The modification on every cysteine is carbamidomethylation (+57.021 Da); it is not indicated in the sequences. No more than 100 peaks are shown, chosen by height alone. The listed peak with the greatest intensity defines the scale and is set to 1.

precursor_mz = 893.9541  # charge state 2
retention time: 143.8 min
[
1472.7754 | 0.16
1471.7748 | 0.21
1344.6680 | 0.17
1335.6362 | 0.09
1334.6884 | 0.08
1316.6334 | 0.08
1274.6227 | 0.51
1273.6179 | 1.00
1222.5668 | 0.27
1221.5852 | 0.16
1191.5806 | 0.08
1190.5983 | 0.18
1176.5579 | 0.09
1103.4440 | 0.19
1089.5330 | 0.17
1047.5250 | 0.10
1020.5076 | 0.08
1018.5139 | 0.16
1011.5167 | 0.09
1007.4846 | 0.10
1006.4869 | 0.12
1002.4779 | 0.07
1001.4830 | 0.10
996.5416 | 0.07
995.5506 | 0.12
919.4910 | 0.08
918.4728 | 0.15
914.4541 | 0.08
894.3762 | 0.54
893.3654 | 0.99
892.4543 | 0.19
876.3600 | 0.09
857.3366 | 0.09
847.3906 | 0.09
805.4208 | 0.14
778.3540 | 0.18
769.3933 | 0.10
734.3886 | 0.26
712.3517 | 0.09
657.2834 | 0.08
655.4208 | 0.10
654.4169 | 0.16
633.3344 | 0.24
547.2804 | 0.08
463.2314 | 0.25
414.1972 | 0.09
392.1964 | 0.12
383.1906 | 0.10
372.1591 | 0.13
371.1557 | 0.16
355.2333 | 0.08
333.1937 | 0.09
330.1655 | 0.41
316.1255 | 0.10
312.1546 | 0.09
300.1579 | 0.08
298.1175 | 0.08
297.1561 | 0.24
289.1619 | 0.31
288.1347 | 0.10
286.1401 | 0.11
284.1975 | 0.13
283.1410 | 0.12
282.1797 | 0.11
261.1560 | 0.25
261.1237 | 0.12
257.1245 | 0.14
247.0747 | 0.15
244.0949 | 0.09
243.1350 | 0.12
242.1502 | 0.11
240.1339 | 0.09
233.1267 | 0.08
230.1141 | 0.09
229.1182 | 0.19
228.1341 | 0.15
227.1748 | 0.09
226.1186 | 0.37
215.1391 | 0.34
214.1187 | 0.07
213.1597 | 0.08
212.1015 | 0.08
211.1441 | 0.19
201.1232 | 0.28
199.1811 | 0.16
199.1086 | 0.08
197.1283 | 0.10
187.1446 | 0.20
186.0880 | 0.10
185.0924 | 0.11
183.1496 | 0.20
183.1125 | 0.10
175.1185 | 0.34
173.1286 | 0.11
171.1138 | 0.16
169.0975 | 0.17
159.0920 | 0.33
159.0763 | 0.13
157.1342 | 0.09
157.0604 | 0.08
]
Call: TLDLAPEEWEALRPF [secure]
Modified residues: none
Precursor error: -0.1 ppm
Share of listed intensity explained: 22%
From protein: Ribosome-binding ATPase YchF (ychF, Q1LIG1)
Protein's organism: Cupriavidus metallidurans
Termini: one end was not made by the enzyme
Residues whose order the peaks leave open: T1-L2, W9-F15
Assignments:
m/z 918.4728: y7
m/z 1047.5250: y8
m/z 1176.5579: y9
m/z 1273.6179: y10
m/z 1344.6680: y11
m/z 215.1391: b2
m/z 330.1655: b3
m/z 197.1283: b2-H2O
m/z 312.1546: b3-H2O
m/z 187.1446: a2
m/z 282.1797: int LAP
m/z 159.0920: immonium W
m/z 1274.6227: y10 iso1

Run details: The sample was prepared from Cupriavidus metallidurans CH34. Conditions of this sample: medium: Tris-buffered mineral salt medium with sodium gluconate. Protease for the digest: trypsin. MS/MS on Orbitrap Exploris 480, fragmentation by HCD.